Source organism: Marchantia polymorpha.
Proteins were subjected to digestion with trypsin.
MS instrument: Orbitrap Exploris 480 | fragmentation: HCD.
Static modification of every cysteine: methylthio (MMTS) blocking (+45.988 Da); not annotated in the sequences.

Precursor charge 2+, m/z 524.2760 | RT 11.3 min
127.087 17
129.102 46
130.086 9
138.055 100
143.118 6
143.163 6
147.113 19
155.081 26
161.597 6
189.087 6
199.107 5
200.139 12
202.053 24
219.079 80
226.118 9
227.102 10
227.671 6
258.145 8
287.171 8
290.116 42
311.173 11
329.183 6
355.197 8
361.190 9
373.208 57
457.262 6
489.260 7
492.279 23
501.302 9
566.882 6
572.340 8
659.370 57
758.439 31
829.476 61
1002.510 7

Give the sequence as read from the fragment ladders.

The neutral mass is 1046.537 Da for the 2+ precursor at m/z 524.2760.

y-ion series, C-terminus onward, starting at 19.018 (water plus a proton):
y1 147.113: +128.095 = K
y3 373.208: +226.095 = a gap (could be E + P, in either order)
y4 501.302: +128.094 = K
y5 572.340: +71.038 = A
y6 659.370: +87.030 = S
y7 758.439: +99.069 = V
y8 829.476: +71.037 = A
From: last y ion; to: whole peptide (MH+); difference: 218.07 = a gap (could be A + M(+15.99), or M + S, in either order)

b ladder as read from the N-terminus, with a proton (1.007) as the base:
b2 219.079: +218.072 = a gap (could be A + M(+15.99), or M + S, in either order)
b3 290.116: +71.037 = A

These singly charged ions give only part of the sequence: [218.072 Da]AVSAK[226.095 Da]K.

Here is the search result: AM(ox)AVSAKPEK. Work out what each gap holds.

AM(ox) accounts for the 218.072 gap (calc. 218.073).
PE accounts for the 226.095 gap (calc. 226.095).
Its calculated mass is 1046.543 Da, and the precursor gives 1046.537.

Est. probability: 0.99
Labelled peaks: y1-H2O 129.102, y1-NH3 130.086, y1 147.113, b2-CH4SO 155.081, int. PE-CO 199.107, int. AK 200.139, b2 219.079, b3-CH4SO 226.118, int. PE 227.102, y2-H2O 258.145, int. SAK 287.171, b3 290.116, int. AVSA 329.183, y3-H2O 355.197, y3 373.208, parent-CH4SO^2 492.279, y4 501.302, y5 572.340, y6 659.370, y7 758.439, y8 829.476